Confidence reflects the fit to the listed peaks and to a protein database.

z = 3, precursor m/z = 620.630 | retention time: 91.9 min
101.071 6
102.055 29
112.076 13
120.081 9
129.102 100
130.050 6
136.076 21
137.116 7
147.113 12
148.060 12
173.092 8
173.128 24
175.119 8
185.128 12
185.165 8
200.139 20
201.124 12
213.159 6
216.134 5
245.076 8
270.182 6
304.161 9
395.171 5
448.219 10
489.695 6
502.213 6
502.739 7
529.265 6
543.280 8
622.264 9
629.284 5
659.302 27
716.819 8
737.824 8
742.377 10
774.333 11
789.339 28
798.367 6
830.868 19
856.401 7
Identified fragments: 102.06: immonium E, 129.10: y1-18, 147.11: y1, 200.14: b2, 395.17: y6^2, 448.22: y3, 502.74: y8^2, 529.27: PTDSK internal, 543.28: b5, 659.30: y11^2, 716.82: y12^2, 774.33: y13^2, 789.34: y6, 830.87: y14^2, 856.40: b8
Assignment: AKIDDPTDSKPEDWDK
Certainty: 99%
Other possibilities: none found
Modifications: none | Chemical formula: C80H122N20O31 | Monoisotopic mass: 1858.8585 Da | Protein match: Calreticulin (CALR, P27797) | Protein positions: 223-238 | Precursor neutral mass: 1858.868 Da | Stretches of unproven order: A1-K2, P6-D8, S9-K10, P11-D13, W14-D15

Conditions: The sample was taken from Homo sapiens. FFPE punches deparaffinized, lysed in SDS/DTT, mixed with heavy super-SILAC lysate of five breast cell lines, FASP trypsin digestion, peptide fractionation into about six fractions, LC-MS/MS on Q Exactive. Experimental condition: material: breast tumour tissue (FFPE) spiked with super-SILAC mix. Protein digestion was performed with trypsin. Fragmentation = HCD.